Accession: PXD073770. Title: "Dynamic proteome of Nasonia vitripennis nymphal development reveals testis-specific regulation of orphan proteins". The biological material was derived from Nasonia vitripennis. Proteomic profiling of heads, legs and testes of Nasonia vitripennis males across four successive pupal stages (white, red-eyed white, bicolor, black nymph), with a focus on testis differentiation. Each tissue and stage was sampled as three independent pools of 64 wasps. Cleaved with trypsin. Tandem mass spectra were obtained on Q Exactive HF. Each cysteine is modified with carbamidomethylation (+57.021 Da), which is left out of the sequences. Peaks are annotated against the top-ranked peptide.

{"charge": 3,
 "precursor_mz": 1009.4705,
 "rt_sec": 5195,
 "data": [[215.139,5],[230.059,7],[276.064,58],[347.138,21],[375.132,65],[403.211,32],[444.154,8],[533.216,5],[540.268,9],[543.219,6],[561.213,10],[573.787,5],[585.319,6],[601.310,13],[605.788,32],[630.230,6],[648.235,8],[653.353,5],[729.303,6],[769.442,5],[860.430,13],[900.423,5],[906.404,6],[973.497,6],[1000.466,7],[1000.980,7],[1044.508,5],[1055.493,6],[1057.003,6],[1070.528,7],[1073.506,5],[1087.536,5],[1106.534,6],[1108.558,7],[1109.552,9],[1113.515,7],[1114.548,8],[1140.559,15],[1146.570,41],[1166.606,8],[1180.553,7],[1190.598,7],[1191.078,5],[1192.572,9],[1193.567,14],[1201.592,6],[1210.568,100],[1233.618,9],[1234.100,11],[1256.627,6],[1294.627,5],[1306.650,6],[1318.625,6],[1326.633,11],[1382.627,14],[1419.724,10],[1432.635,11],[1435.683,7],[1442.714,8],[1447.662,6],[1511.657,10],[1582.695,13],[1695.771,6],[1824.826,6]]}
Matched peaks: y3 = 403.211 | y4 = 540.268 | y5 = 653.353 | y9 = 1113.515 | y10 = 1210.568 | y10++ = 605.788 | y12 = 1382.627 | y13 = 1511.657 | y14 = 1582.695 | y15 = 1695.771 | y16 = 1824.826 | y19++ = 1055.493 | y21++ = 1140.559 | y23++ = 1233.618 | y24++ = 1326.633 | b2 = 276.064 | b3 = 375.132 | b4 = 561.213 | b5 = 648.235 | y10-CH4SO = 1146.570 | y10-H2O = 1192.572 | y10-CH4SO++ = 573.787 | y12-CH4SO = 1318.625 | y13-CH4SO = 1447.662 | y21-CH4SO++ = 1108.558 | b5-H2O = 630.230 | b6-H2O = 729.303 | b9-H2O = 1000.466 | a3 = 347.138 | a4 = 533.216 | IT internal = 215.139
Assignment: CDVWSVGITAIELAEGDPPM(+15.99)SELHPMR - near certain
Formula: C130H204N34O43S3; Mass error: -2.9 ppm; Share of listed intensity explained: 69%; Bond coverage: 16 of 26; Measured neutral mass: 3025.390 Da; Order not shown by the fragments: C1-D2, G7-I8, T9-I11, G16-D17, P19-E22, P25-R27